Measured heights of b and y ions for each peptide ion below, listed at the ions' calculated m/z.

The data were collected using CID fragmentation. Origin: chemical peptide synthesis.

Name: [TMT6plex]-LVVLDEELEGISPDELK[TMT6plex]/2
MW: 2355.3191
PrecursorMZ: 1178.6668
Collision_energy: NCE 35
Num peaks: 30
343.254 5 b1
376.276 10 y1
442.323 16 b2
489.360 12 y2
541.391 20 b3
618.402 33 y3
654.475 13 b4
733.429 6 y4
769.502 59 b5
830.482 53 y5
898.545 19 b6
917.514 100 y6
1027.587 41 b7
1030.598 12 y7
1087.620 69 y8
1140.671 37 b8
1216.662 21 y9
1269.714 60 b9
1326.735 40 b10
1329.746 20 y10
1439.819 53 b11
1458.789 10 y11
1526.852 20 b12
1587.832 22 y12
1702.858 12 y13
1738.931 6 b14
1815.943 11 y14
1867.974 3 b15
1915.011 7 y15
1981.058 4 b16

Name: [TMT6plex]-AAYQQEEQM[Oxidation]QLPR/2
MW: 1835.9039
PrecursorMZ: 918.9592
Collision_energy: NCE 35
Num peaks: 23
272.172 16 y2
301.207 24 b1
372.244 43 b2
385.256 13 y3
513.314 13 y4
535.308 58 b3
660.350 11 y5
663.366 70 b4
768.859 3 y12++
788.408 37 y6
791.425 58 b5
920.468 24 b6
1046.494 26 y8
1049.510 100 b7
1174.552 32 y9
1177.569 54 b8
1302.611 29 y10
1324.604 9 b9
1452.663 16 b10
1465.674 28 y11
1536.711 32 y12
1565.747 37 b11
1662.799 4 b12

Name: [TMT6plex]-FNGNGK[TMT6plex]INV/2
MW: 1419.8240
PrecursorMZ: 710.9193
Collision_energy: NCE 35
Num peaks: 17
345.213 2 y3
377.239 7 b1
437.271 11 y6++
465.782 2 y7++
491.282 6 b2
538.816 28 b6++
548.303 3 b3
595.358 32 b7++
652.380 100 b8++
662.346 25 b4
719.367 1 b5
759.493 5 y5
873.536 6 y6
930.557 10 y7
1044.600 16 y8
1076.625 2 b6
1189.709 2 b7

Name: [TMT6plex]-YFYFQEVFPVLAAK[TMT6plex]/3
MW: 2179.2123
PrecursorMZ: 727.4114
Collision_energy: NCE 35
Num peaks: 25
365.755 1 y5++
376.276 43 y1
393.234 2 b1
414.281 19 y6++
447.313 57 y2
487.815 17 y7++
518.350 51 y3
537.350 5 y8++
540.302 7 b2
601.871 5 y9++
631.434 30 y4
665.900 5 y10++
703.365 14 b3
730.502 3 y5
739.434 2 y11++
827.555 100 y6
850.434 6 b4
894.500 6 y13++
974.624 28 y7
978.492 5 b5
1073.692 6 y8
1107.535 3 b6
1202.735 1 y9
1206.603 8 b7
1353.672 10 b8

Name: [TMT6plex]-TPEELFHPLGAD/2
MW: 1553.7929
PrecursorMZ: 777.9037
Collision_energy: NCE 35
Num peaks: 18
331.218 7 b1
375.187 2 y4
472.240 56 y5
542.287 31 b7++
557.313 5 b3
590.814 18 b8++
609.299 8 y6
647.356 27 b9++
675.866 40 b10++
686.356 11 b4
711.385 55 b11++
756.367 4 y7
799.440 13 b5
869.452 3 y8
946.508 57 b6
998.494 2 y9
1083.567 100 b7
1224.589 12 y11

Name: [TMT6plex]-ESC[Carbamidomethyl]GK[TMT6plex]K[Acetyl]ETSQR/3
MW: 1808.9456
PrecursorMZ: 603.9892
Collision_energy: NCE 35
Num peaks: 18
175.119 2 y1
303.178 3 y2
359.213 15 b1
390.210 5 y3
446.245 6 b2
491.257 39 y4
510.781 21 b5++
574.335 25 y7++
595.834 40 b6++
620.300 4 y5
660.355 100 b7++
663.297 3 b4
682.861 13 y9++
710.879 20 b8++
726.377 51 y10++
754.395 23 b9++
790.405 26 y6
818.424 76 b10++

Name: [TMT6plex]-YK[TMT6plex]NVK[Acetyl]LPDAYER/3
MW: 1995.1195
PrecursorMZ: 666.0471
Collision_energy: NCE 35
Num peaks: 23
375.674 5 y6++
393.234 3 b1
432.771 16 b3++
467.225 2 y3
482.305 19 b4++
538.262 66 y4
566.803 5 y9++
567.358 56 b5++
623.900 77 b6++
653.289 2 y5
729.940 100 b8++
750.491 35 b2
765.458 9 b9++
802.454 5 y11++
846.990 11 b10++
863.426 13 y7
864.534 7 b3
911.511 26 b11++
963.603 2 b4
1033.531 11 y8
1132.600 2 y9
1133.708 4 b5
1246.643 7 y10

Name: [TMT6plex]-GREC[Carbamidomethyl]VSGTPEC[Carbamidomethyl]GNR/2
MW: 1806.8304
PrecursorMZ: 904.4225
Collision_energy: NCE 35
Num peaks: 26
289.162 3 y2
346.183 3 y3
443.293 17 b2
488.248 6 b7++
489.209 11 y9++
506.214 94 y4
538.743 9 y10++
572.335 20 b3
635.257 6 y5
651.819 17 b10++
732.366 66 b4
760.345 14 b12++
761.330 14 y13++
817.367 100 b13++
831.434 17 b5
833.357 17 y7
890.378 14 y8
918.466 6 b6
975.488 6 b7
977.411 17 y9
1076.536 46 b8
1236.510 26 y11
1302.631 89 b10
1365.552 26 y12
1519.683 3 b12
1633.726 40 b13

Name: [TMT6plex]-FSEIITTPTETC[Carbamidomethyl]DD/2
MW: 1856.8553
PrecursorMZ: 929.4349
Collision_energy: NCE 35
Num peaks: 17
377.239 1 b1
409.102 1 y3
510.150 7 y4
593.313 3 b3
639.193 2 y5
706.397 15 b4
740.240 3 y6
819.481 36 b5
837.293 100 y7
938.341 12 y8
1021.577 91 b7
1039.388 24 y9
1152.473 11 y10
1219.677 2 b9
1265.557 2 y11
1348.720 11 b10
1449.767 2 b11

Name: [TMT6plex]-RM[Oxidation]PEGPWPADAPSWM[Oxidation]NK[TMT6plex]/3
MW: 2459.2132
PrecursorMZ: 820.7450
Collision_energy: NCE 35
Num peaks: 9
376.276 4 y1
504.263 9 y6++
681.340 4 y10++
691.840 100 b10++
727.358 22 b11++
759.402 9 b4
1007.518 13 y6
1078.555 26 y7
1099.556 4 b7

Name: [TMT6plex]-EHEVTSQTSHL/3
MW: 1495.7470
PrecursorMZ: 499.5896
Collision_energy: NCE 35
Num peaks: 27
229.124 1 y4++
248.639 17 b2++
269.161 7 y2
313.161 97 b3++
336.669 2 y6++
356.193 7 y3
359.213 17 b1
362.695 100 b4++
387.193 7 y7++
413.219 31 b5++
436.727 5 y8++
456.735 28 b6++
457.241 22 y4
496.272 1 b2
520.764 5 b7++
569.778 2 y10++
571.288 7 b8++
585.299 10 y5
614.804 6 b9++
625.314 33 b3
672.331 37 y6
683.333 6 b10++
724.383 10 b4
773.379 66 y7
825.430 3 b5
872.447 12 y8
1001.490 1 y9